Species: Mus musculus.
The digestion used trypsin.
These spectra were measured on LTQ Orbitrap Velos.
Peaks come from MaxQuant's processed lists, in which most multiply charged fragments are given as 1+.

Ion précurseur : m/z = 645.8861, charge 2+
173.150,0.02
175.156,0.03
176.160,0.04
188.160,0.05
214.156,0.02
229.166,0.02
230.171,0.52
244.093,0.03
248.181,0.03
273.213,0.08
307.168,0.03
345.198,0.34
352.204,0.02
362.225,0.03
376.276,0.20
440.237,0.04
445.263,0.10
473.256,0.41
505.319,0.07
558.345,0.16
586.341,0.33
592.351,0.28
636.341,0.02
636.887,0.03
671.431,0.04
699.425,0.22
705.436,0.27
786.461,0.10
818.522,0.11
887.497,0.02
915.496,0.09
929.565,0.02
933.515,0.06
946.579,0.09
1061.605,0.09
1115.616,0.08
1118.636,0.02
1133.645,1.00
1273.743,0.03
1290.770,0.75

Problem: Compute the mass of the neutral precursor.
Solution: Applying (m/z − 1.00728) × 2 yields 1289.758 Da.

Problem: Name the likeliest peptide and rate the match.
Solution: (+229.16)-DQILSEK(+229.16) (99%)

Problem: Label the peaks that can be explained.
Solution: whole tag 230.171; b1 345.198; y1 376.276; a2 445.263; b2 473.256; y2 505.319; a3 558.345; b3 586.341; y3 592.351; prec-H2O^2 636.887; a4 671.431; b4 699.425; y4 705.436; b5 786.461; y5 818.522; b6 915.496; y6 946.579; prec 1290.770

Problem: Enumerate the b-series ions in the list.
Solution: b1, b2, b3, b4, b5 and b6.

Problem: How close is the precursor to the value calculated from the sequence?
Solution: The computed m/z is 645.8871; the error is therefore -1.6 ppm.